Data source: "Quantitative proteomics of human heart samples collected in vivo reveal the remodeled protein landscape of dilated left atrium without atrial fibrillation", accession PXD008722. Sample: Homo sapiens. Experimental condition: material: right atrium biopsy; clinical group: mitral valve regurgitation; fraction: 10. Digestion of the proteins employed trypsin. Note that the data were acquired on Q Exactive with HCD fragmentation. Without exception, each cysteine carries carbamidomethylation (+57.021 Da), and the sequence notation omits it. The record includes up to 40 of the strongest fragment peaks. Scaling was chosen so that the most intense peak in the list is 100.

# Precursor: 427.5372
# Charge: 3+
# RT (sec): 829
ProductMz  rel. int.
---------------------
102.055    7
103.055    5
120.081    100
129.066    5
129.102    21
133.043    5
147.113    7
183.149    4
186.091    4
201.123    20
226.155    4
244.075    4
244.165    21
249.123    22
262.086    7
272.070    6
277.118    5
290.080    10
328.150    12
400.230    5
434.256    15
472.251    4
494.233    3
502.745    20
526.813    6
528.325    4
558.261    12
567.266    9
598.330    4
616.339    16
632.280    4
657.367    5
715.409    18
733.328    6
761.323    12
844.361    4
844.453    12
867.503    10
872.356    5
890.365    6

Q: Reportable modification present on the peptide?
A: Modifications to report: none.

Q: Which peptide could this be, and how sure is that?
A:
  FECEVSREPK (confidence 0.99)

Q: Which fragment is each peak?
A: 102.055 = imm. E, 120.081 = imm. F, 129.102 = y1-H2O, 133.043 = imm. C(cam), 147.113 = y1, 226.155 = y2-H2O, 244.165 = y2, 249.123 = a2, 262.086 = internal EC-CO, 272.070 = internal EC-H2O, 277.118 = b2, 290.080 = internal EC, 472.251 = internal EVSR, 494.233 = y8-NH3^2, 502.745 = y8^2, 558.261 = y9-H2O^2, 567.266 = y9^2, 598.330 = y5-H2O, 616.339 = y5, 715.409 = y6, 844.453 = y7

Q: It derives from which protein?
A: Titin (TTN, Q8WZ42), residues 12786 to 12795.

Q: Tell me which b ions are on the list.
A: b2.

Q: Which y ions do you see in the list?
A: y1, y2, y5, y6, y7, y8 and y9.